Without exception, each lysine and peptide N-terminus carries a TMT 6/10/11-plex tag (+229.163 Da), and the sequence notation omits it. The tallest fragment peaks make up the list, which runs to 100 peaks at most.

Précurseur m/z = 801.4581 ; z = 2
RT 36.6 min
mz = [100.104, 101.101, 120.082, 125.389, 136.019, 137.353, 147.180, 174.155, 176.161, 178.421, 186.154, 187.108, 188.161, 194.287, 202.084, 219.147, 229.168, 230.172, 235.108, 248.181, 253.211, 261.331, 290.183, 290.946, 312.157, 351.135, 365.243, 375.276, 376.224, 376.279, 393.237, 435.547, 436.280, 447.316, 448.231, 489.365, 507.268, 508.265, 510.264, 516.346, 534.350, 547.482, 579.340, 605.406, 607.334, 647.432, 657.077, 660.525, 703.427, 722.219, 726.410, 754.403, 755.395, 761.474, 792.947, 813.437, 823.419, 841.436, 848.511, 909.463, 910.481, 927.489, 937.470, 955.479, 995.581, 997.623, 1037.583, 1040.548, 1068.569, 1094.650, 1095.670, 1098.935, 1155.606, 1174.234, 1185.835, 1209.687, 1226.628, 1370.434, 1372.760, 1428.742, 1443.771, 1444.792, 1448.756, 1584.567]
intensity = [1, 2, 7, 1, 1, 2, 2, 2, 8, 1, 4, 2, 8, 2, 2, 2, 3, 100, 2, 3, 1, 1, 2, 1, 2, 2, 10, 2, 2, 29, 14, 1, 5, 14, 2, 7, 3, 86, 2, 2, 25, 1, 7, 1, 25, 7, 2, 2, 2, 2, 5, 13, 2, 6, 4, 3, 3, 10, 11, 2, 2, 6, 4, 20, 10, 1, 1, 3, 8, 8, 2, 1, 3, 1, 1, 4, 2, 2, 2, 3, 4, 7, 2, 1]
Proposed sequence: YDVFSNISAK 99%
Mods: only the fixed ones
Elemental formula: C68[13C]8H118N14[15N]2O21
Precursor mass error: +9.4 ppm
Explained intensity: 78%
Annotated peaks: y1 (376.279) | y2 (447.316) | y3 (534.350) | y4 (647.432) | y5 (761.474) | y6 (848.511) | y7 (995.581) | y8 (1094.650) | y9 (1209.687) | b1 (393.237) | b2 (508.265) | b3 (607.334) | b4 (754.403) | b5 (841.436) | b6 (955.479) | b7 (1068.569) | b8 (1155.606) | b9 (1226.628) | b5-H2O (823.419) | b6-H2O (937.470) | a1 (365.243) | a3 (579.340) | a4 (726.410) | a5 (813.437) | a6 (927.489) | prec-NH3(2+) (792.947) | internal-SN (202.084) | internal-FS (235.108) | imm F (120.082) | whole tag (230.172)

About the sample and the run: The protein sample was treated with trypsin for digestion. Fragmentation technique: HCD.